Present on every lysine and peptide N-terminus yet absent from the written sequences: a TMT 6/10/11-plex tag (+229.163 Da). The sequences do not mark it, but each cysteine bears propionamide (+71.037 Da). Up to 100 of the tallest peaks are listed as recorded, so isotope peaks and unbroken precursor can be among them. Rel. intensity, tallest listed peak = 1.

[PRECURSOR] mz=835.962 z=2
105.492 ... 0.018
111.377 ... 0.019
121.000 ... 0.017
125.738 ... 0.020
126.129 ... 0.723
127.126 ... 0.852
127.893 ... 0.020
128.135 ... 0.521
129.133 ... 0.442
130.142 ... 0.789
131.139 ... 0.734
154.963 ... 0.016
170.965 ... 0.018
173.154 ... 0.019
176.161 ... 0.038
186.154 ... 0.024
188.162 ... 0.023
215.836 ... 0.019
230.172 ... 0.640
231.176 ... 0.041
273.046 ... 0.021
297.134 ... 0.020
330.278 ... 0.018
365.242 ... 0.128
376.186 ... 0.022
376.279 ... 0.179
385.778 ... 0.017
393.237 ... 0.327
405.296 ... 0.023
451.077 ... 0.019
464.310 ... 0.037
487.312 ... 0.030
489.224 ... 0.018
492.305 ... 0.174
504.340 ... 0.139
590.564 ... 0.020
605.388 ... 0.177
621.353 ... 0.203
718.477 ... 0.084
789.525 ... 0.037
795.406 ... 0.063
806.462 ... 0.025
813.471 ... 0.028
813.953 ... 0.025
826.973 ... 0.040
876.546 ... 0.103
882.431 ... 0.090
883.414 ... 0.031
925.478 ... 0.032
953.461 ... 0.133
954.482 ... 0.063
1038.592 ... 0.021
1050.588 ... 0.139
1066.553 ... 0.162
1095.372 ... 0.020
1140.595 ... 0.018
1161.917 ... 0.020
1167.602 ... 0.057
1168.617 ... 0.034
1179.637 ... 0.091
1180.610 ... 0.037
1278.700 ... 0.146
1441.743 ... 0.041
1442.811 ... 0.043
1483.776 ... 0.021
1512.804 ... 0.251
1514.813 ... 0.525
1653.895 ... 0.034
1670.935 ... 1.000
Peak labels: 376.279 y1 +K | 504.340 y2 +Q | 605.388 y3 +T | 718.477 y4 +L | 876.546 y6 +SA | 1050.588 y7 +C | 1179.637 y8 +E | 1278.700 y9 +V | 393.237 b1 +Y | 492.305 b2 +V | 621.353 b3 +E | 795.406 b4 +C | 882.431 b5 +S | 953.461 b6 +A | 1066.553 b7 +L | 1167.602 b8 +T | 487.312 y2-17 | 365.242 a1 | 464.310 a2 | 925.478 a6 | 826.973 parent-18^2+ | 1670.935 parent | 230.172 tag ion | 126.129 reporter | 127.126 reporter | 128.135 reporter | 129.133 reporter | 130.142 reporter | 131.139 reporter | 231.176 tag ion isotope
Call: YVECSALTQK
Match probability: 99%
PTMs: only the fixed ones
Formula: C68[13C]8H125N15[15N]2O22S
Share of listed intensity explained: 83%
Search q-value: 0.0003
Observed mass: 1669.909 Da
Order not shown by the fragments: none

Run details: Organism: Mus musculus. Sample conditions: material: brain myelin; mixed conditions: wild type and FA2H knockout at 6, 13 and 17 months. Cleaved with trypsin. Spectra from LTQ Orbitrap Velos. Note that fragments of known charge are reported as if singly charged.